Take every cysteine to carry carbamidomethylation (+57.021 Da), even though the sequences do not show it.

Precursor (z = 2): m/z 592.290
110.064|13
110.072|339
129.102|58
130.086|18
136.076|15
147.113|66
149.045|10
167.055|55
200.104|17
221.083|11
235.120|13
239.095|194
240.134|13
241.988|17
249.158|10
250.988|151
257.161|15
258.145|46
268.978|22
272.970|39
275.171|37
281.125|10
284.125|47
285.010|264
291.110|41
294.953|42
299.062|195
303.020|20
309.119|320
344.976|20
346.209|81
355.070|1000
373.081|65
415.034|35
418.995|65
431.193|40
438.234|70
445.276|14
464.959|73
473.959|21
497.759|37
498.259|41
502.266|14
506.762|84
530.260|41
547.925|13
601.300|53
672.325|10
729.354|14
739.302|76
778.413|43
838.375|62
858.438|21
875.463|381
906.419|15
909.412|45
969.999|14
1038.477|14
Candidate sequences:
1. (+42.01)-EHPADFVAQK (high)
Modified residues: acetylation on the N-terminus | Theoretical neutral mass: 1182.5669 Da | Explained intensity: 46% | Bond coverage: 7 of 9 | Order taken from the database: A4-F6
Peak assignments: y1 at 147.113 | y2 at 275.171 | y3 at 346.209 | y4 at 445.276 | y7 at 778.413 | y8 at 875.463 | y8++ at 438.234 | y9++ at 506.762 | b2 at 309.119 | b6 at 739.302 | b7 at 838.375 | b8 at 909.412 | y1-H2O at 129.102 | y1-NH3 at 130.086 | y2-H2O at 257.161 | y2-NH3 at 258.145 | y8-NH3 at 858.438 | y9-H2O++ at 497.759 | b2-H2O at 291.110 | a2 at 281.125 | int AQ at 200.104 | int HP at 235.120 | int PAD at 284.125 | int PADF at 431.193 | int PADFV at 530.260 | int PADFVA at 601.300 | imm H at 110.072 | y9-H2O++ iso1 at 498.259

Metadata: Sampled organism(s): Homo sapiens. Peptides were generated by digestion with trypsin. Note that fragmentation was by HCD.